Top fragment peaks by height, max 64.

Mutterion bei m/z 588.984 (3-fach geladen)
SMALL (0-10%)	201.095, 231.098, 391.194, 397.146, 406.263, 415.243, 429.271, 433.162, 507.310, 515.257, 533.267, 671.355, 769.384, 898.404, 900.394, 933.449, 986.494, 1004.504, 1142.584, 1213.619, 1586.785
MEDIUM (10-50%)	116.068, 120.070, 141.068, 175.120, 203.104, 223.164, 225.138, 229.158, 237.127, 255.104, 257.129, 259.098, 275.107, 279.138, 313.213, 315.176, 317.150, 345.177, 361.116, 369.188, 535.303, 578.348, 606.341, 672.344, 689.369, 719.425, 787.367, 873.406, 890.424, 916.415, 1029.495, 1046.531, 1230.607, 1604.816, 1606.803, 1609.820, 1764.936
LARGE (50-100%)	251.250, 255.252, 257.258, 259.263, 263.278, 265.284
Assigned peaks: y1 +R at 175.12; y5 at 689.37; y7 +ED at 933.45; y8 +L at 1046.53; b1 +[TMTpro]-T at 406.26; b2 +E at 535.30; b3 +A at 606.34; b4 +I at 719.43; y3-NH3 at 415.24; y5-H2O at 671.36; y5-NH3 at 672.34; y6-NH3 at 787.37; y7-NH3 at 916.42; y8-NH3 at 1029.50; y8-NH3++ at 515.26; y9-NH3 at 1142.58; y10-NH3 at 1213.62; a2 at 507.31; a3 at 578.35; precursor at 1764.94
Call: [TMTpro]-TEAILEDEQTRR [0.99]
Calculated mass: 1763.9338 Da
Explained intensity: 25%
Bond coverage: 7 of 11
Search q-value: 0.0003
Observed mass: 1763.930 Da

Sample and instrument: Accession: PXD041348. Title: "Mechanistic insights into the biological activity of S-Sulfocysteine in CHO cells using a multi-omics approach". Taxon: Cricetulus griseus. Recorded for this sample: run type: fraction series; strain: CHO-K1 GS; material: cells; extract: tryptic peptides, high pH reversed-phase fraction; fraction: fraction 1. Digestion of the proteins employed trypsin. The spectra were recorded on timsTOF Pro.